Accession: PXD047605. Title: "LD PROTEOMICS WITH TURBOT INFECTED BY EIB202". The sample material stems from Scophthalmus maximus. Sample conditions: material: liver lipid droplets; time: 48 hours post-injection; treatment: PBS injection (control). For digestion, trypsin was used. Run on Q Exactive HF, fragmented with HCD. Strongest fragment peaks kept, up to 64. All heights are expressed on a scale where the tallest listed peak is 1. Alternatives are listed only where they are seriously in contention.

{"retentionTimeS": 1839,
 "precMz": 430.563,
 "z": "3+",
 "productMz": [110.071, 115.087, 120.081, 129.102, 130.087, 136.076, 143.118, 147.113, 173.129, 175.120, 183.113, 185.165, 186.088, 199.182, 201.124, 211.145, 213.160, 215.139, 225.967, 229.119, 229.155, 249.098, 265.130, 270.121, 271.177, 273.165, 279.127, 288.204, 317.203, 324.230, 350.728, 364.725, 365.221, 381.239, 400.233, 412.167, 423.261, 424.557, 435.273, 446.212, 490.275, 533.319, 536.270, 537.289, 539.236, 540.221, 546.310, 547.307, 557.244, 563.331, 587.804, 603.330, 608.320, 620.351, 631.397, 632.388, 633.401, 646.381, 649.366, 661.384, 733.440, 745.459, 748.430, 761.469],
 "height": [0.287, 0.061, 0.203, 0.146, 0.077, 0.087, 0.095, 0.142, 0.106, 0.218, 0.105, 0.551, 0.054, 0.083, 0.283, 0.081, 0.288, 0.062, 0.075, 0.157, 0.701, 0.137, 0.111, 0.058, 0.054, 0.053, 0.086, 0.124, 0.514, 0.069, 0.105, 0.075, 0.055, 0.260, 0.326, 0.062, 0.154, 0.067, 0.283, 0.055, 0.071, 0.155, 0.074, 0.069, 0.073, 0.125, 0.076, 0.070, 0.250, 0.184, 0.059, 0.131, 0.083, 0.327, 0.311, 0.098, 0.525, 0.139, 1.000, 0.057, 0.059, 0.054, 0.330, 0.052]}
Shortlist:
1) QHYQLGQFLR (high, 99%)
Calculated mass: 1288.6677 Da | Share of listed intensity explained: 27% | Neutral mass: 1288.667 Da
Peak identities: 175.120 (y(1)); 288.204 (y(2)); 435.273 (y(3)); 563.331 (y(4)); 620.351 (y(5)); 733.440 (y(6)); 557.244 (b(4)); 279.127 (b(4)^2); 271.177 (y(2)-17); 546.310 (y(4)-17); 603.330 (y(5)-17); 249.098 (b(2)-17); 412.167 (b(3)-17); 539.236 (b(4)-18); 540.221 (b(4)-17); 270.121 (b(4)-18^2); 424.557 (parent-18^3); 110.071 (immonium H); 120.081 (immonium F); 136.076 (immonium Y)